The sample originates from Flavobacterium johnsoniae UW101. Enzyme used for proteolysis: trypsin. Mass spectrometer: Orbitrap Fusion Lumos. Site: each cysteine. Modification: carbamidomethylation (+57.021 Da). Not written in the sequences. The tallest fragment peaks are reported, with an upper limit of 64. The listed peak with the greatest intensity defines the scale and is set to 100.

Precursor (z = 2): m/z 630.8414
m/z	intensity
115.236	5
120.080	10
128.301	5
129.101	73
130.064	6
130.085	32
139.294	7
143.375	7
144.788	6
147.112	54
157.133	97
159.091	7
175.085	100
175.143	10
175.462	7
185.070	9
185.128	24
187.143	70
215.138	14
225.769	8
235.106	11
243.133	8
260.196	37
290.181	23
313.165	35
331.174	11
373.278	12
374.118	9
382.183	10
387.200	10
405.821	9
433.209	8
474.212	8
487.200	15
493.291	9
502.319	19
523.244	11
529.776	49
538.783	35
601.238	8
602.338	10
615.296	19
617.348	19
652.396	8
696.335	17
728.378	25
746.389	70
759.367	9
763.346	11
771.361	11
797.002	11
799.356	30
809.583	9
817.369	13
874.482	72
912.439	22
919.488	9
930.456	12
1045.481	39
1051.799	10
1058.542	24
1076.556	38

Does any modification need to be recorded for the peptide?
Modified: yes (oxidation on W3).

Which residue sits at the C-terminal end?
K (lysine).

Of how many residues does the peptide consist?
10 amino acid residues.

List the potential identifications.
AIW(+15.99)KEDELLK, probable

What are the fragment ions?
157.133 (a2) | 129.101 (y1-H2O) | 874.482 (y7) | 746.389 (y6) | 147.112 (y1) | 529.776 (y8-H2O^2) | 1076.556 (y8) | 260.196 (y2) | 538.783 (y8^2) | 130.085 (y1-NH3) | 728.378 (y6-H2O) | 185.128 (b2) | 1058.542 (y8-H2O) | 617.348 (y5) | 502.319 (y4) | 487.200 (internal EDEL) | 215.138 (internal EL-CO) | 373.278 (y3) | 331.174 (internal W(+15.99)K) | 387.200 (b3) | 374.118 (internal EDE) | 759.367 (b6) | 243.133 (internal EL) | 159.091 (imm(W))

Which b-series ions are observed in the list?
b2, b3 and b6.

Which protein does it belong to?
Biotin carboxylase (Fjoh_0644, A5FM87), residues 170 to 179.

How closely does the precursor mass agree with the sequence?
Error in ppm: -6.3 (calculated m/z 630.8454).